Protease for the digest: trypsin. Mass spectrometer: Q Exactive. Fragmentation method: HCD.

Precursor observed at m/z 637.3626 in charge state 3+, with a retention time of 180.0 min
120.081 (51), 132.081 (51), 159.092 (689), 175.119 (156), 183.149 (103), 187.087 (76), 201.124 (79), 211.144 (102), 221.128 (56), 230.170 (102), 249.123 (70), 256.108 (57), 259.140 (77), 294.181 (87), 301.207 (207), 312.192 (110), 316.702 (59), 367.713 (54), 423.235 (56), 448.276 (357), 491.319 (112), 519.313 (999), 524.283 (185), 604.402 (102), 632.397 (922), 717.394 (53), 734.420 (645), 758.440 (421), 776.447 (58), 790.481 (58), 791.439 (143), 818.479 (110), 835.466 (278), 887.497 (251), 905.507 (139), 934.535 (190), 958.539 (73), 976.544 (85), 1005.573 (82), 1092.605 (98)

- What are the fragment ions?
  [(175.119, "y1"), (423.235, "y3"), (524.283, "y4"), (734.420, "y6"), (367.713, "y6 2+"), (835.466, "y7"), (934.535, "y8"), (1005.573, "y9"), (1092.605, "y10"), (301.207, "b1"), (448.276, "b2"), (519.313, "b3"), (632.397, "b4"), (818.479, "b5"), (905.507, "b6"), (976.544, "b7"), (259.140, "y2-NH3"), (717.394, "y6-NH3"), (887.497, "b6-H2O"), (958.539, "b7-H2O"), (491.319, "a3"), (604.402, "a4"), (790.481, "a5"), (183.149, "internal PL-CO"), (201.124, "internal VT"), (211.144, "internal PL"), (221.128, "internal TF-CO"), (249.123, "internal TF"), (294.181, "internal TPL-H2O"), (312.192, "internal TPL"), (120.081, "imm. F"), (159.092, "imm. W"), (230.170, "intact tag")]

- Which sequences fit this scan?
  (+229.16)-AFALWSAVTPLTFTR - 0.99

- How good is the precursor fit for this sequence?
  Calculated m/z: 637.3628; error: -0.3 ppm.

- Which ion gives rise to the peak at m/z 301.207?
  What appears at m/z 301.207 is b1, namely the first residue (A), charge 1+.

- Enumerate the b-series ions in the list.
  b1, b2, b3, b4, b5, b6 and b7.

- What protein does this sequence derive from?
  Matrix metalloproteinase-9 (MMP9, P14780), residues 144 to 158.